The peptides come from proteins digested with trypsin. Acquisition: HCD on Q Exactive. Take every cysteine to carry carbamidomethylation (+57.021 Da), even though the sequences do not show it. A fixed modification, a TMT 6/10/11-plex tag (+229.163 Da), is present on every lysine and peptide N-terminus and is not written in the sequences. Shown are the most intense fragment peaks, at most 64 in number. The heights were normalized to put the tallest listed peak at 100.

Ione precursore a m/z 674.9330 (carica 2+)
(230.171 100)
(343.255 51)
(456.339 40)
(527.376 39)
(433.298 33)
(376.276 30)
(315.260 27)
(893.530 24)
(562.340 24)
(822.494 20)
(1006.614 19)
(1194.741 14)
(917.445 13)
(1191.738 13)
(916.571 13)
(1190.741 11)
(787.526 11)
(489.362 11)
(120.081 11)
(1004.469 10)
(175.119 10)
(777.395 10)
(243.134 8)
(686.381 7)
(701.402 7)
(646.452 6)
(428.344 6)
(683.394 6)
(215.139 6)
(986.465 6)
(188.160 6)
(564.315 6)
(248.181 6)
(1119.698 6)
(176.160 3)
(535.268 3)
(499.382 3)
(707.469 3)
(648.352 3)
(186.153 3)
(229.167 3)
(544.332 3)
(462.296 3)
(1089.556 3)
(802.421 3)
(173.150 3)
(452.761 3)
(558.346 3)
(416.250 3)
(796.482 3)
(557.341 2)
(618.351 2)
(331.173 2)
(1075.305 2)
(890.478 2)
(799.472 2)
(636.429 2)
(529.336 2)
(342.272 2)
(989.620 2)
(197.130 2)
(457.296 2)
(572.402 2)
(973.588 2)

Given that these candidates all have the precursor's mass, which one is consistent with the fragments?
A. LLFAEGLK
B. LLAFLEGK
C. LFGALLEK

B, i.e. LLAFLEGK.

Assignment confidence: 99%
Identified fragments:
376.276,y1
433.298,y2
562.340,y3
822.494,y5
893.530,y6
1006.614,y7
343.255,b1
456.339,b2
527.376,b3
787.526,b5
916.571,b6
973.588,b7
544.332,y3-H2O
315.260,a1
428.344,a2
499.382,a3
215.139,int(LE-CO)
243.134,int(LE)
120.081,Imm-F
230.171,whole tag